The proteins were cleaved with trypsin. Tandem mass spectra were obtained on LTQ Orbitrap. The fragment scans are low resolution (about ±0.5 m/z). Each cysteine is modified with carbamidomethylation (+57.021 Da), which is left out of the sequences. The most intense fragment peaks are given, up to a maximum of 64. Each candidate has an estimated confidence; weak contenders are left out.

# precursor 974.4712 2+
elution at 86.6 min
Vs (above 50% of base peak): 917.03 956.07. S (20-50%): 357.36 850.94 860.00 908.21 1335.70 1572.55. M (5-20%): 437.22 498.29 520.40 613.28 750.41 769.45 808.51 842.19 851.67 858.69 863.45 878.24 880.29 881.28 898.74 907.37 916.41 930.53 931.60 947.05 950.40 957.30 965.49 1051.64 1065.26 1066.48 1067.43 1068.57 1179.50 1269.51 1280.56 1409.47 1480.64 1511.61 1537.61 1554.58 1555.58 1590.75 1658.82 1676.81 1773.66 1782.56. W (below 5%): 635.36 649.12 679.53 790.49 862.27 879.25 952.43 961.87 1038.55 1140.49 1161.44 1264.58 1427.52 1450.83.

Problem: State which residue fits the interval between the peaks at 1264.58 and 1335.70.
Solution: They sit 71.12 apart, and that matches alanine (A) (residue mass 71.04).

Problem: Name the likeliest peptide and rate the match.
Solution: DRPEDALLTEELEFDR - 0.99

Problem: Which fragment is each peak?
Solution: y15++ 917.03, y11+ 1335.70, y15-H2O++ 908.21, b5+ 613.28, y14+ 1676.81, b4+ 498.29, p-H2O++ 965.49, b15+ 1773.66, a7+ 769.45, b13+ 1511.61, b11+ 1269.51, y6+ 808.51, y3+ 437.22, y8+ 1038.55, b11++ 635.36, y12+ 1450.83, b10+ 1140.49, y5+ 679.53, y10+ 1264.58

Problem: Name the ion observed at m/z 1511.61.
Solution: It is b13+ at m/z 1511.61: the first 13 residues (DRPEDALLTEELE), charge 1+.

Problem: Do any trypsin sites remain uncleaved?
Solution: No.